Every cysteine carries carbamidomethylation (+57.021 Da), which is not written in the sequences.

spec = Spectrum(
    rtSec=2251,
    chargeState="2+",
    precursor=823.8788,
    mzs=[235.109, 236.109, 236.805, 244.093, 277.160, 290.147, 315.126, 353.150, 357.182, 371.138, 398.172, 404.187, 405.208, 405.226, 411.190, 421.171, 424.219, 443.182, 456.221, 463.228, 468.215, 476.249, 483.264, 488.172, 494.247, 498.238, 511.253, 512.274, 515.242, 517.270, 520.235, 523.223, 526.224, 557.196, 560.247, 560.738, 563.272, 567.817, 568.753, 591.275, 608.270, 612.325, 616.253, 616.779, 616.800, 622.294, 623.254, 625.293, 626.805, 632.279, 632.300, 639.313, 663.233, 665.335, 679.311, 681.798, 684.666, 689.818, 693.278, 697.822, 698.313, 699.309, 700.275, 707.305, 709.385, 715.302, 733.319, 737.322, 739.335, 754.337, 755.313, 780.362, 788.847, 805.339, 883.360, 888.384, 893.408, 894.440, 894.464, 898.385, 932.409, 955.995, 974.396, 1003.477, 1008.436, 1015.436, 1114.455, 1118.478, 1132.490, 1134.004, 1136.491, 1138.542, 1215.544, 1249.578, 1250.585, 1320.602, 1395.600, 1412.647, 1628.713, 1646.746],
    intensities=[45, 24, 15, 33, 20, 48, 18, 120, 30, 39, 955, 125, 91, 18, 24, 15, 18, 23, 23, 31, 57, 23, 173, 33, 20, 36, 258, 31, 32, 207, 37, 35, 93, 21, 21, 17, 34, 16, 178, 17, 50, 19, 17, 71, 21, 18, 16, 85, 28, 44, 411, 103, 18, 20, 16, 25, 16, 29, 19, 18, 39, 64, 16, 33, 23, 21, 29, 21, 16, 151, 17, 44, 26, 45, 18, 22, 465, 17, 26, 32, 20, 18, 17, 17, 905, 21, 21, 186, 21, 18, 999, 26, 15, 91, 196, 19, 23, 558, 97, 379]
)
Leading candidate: AYYIQDAW(kyn)DLNDR 0.90
Monoisotopic mass: 1645.7373 Da; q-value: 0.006
Explained peaks: 235.11 (b2) | 244.09 (int QD) | 290.15 (y2) | 398.17 (b3) | 404.19 (y3) | 511.25 (b4) | 517.27 (y4) | 520.24 (int YIQD) | 560.25 (y9-NH3++) | 568.75 (y9++) | 616.78 (y10-NH3++) | 622.29 (b5-NH3) | 625.29 (y10++) | 632.30 (y5) | 639.31 (b5) | 697.82 (y11-H2O++) | 698.31 (y11-NH3++) | 737.32 (b6-NH3) | 754.34 (b6) | 805.34 (y6-NH3) | 893.41 (y7) | 1008.44 (y8) | 1015.44 (b8) | 1118.48 (y9-H2O) | 1136.49 (y9) | 1249.58 (y10) | 1395.60 (y11-NH3) | 1412.65 (y11) | 1646.75 (precursor)

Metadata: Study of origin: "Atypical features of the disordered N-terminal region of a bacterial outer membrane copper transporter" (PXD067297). The biological material was derived from Caulobacter vibrioides NA1000. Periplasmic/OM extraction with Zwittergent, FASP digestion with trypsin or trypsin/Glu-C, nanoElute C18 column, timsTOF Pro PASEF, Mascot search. The sample: strain: NA1000; medium: PYE. Enzymatic digestion was performed using trypsin. The mass spectrometer was timsTOF Pro.